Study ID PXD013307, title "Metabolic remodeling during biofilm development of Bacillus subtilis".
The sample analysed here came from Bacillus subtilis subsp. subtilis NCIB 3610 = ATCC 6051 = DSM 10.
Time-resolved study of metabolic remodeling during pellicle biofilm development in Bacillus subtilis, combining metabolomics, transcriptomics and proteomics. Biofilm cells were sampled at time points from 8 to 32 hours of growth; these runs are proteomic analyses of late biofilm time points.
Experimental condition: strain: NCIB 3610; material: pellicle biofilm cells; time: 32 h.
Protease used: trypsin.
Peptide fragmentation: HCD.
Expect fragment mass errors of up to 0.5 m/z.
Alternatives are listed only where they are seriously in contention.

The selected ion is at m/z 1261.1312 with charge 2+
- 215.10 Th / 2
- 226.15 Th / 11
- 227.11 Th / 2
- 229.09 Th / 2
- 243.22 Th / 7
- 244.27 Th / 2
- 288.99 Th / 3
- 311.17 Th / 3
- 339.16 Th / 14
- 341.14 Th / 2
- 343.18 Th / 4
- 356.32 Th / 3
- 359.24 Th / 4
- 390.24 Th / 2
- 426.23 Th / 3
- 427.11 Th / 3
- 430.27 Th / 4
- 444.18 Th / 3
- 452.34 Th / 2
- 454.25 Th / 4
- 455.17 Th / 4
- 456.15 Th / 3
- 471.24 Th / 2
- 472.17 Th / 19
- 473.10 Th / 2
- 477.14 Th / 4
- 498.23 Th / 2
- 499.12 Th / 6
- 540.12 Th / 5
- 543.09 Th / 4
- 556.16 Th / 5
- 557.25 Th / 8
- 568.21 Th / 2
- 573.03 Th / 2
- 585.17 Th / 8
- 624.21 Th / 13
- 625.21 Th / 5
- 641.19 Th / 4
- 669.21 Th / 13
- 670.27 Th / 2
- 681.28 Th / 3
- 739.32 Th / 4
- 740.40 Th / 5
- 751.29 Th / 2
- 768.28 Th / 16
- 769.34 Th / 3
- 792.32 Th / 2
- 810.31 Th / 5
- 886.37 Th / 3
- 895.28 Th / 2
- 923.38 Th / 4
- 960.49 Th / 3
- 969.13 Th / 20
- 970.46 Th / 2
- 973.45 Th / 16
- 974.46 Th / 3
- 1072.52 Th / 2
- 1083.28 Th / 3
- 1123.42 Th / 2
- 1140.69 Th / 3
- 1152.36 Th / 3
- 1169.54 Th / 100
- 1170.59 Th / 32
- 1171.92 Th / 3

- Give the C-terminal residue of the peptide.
  Arginine, R.

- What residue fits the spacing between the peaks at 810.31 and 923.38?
  Gap of 113.07 observed, consistent with residue mass 113.08 for leucine or isoleucine (L/I).

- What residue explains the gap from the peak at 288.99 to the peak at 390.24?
  The gap amounts to 101.25; the matching residue is threonine (T) at residue mass 101.05.

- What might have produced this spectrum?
  1. LENDLPQLC[+57.0215]GLVPVSFDFSTNR, probability 99%

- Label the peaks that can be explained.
  215.10 -> a2 | 226.15 -> b2-NH3 | 243.22 -> b2 | 288.99 -> y2 | 339.16 -> b3-H2O | 390.24 -> y3 | 444.18 -> a4 | 454.25 -> b4-H2O | 472.17 -> b4 | 473.10 -> b4 M+1 | 477.14 -> y4 | 557.25 -> a5 | 568.21 -> b5-NH3 | 585.17 -> b5 | 624.21 -> y5 | 625.21 -> y5 M+1 | 739.32 -> y6 | 792.32 -> b7-H2O | 810.31 -> b7 | 886.37 -> y7 | 923.38 -> b8 | 969.13 -> y17 2+ | 973.45 -> y8 | 974.46 -> y8 M+1 | 1072.52 -> y9 | 1123.42 -> b10-NH3 | 1169.54 -> y10 | 1170.59 -> y10 M+1

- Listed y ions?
  y2, y3, y4, y5, y6, y7, y8, y9, y10 and y17.

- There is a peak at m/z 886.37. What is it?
  The peak at m/z 886.37 is y7: the last 7 residues (FDFSTNR), charge 1+.